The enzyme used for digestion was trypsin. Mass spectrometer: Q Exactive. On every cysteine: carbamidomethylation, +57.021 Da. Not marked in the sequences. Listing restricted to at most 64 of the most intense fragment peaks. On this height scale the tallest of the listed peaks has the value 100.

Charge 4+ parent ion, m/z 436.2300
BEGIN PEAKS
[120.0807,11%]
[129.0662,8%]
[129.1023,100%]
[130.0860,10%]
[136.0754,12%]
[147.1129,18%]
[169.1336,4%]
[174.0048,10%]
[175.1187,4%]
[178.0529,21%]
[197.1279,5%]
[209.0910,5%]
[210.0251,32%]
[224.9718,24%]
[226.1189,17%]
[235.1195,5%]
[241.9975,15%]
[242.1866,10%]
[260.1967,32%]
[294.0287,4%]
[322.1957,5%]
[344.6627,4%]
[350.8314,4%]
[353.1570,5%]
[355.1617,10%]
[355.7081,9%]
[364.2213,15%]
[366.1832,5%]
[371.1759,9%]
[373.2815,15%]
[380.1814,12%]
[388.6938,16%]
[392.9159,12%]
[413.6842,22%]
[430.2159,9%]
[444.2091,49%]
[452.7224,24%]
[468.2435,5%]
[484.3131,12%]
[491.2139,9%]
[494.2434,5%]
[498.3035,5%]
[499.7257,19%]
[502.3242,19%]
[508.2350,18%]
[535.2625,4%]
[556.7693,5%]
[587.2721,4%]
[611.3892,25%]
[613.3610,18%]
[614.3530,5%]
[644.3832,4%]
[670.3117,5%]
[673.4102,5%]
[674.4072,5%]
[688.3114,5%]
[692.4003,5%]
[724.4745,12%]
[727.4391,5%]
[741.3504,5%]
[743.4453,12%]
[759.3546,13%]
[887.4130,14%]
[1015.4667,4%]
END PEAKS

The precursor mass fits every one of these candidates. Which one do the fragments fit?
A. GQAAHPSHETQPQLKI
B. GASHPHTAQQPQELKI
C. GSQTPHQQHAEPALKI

Selected: B, GASHPHTAQQPQELKI.

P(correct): 0.99
Interpreted peaks: 129.07 -> b2, 242.19 -> y2-H2O, 260.20 -> y2, 344.66 -> b7(2+), 353.16 -> b4, 355.16 -> int. PQE, 355.71 -> y6-NH3(2+), 364.22 -> y6(2+), 371.18 -> b8-H2O(2+), 373.28 -> y3, 380.18 -> b8(2+), 444.21 -> b9(2+), 468.24 -> int. PQEL, 484.31 -> y4-H2O, 499.73 -> b10-NH3(2+), 502.32 -> y4, 508.24 -> b10(2+), 535.26 -> int. PHTAQ, 556.77 -> b11(2+), 587.27 -> b6, 613.36 -> y5-NH3, 670.31 -> b7-H2O, 688.31 -> b7, 727.44 -> y6, 741.35 -> b8-H2O, 759.35 -> b8, 887.41 -> b9, 1015.47 -> b10